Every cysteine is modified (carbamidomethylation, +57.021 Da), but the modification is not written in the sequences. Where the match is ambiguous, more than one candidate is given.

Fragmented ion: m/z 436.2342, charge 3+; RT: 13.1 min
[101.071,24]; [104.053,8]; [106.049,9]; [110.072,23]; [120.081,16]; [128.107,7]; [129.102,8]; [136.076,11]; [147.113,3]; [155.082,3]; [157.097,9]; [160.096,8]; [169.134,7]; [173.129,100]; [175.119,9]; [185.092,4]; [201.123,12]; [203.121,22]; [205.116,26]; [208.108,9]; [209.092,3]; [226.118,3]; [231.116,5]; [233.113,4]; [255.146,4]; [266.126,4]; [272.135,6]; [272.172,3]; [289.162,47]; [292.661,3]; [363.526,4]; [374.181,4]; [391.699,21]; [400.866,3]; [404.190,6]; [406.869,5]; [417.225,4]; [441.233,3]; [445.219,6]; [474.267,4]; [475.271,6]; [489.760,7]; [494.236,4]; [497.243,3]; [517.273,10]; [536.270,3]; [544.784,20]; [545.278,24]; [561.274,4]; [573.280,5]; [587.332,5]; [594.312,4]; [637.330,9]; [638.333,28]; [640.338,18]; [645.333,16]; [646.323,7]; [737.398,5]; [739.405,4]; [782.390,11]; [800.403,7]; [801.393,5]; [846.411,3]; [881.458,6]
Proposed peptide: SIQPVHQLDNR
How sure: 99%
Other possibilities: none in contention
Modifications: none; Calculated monoisotopic mass: 1305.6789 Da; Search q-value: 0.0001; Taxon: Myxococcus xanthus; Observed mass: 1305.681 Da; Stretches of unproven order: S1-I2
Identified fragments:
Q immonium 101.07
H immonium 110.07
a2+ 173.13
y1+ 175.12
b2+ 201.12
int QP 226.12
int HQ 266.13
y2-NH3+ 272.14
y2+ 289.16
y6++ 391.70
y3+ 404.19
y7++ 441.23
y8++ 489.76
int HQLD 494.24
y4+ 517.27
y9-H2O++ 544.78
y9-NH3++ 545.28
y5+ 645.33
y6+ 782.39
y7+ 881.46

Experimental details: The sample is from Myxococcus xanthus DK 1622. Experimental condition: strain: DK1622 derivative. Enzyme: trypsin. The peptides were measured on Q Exactive.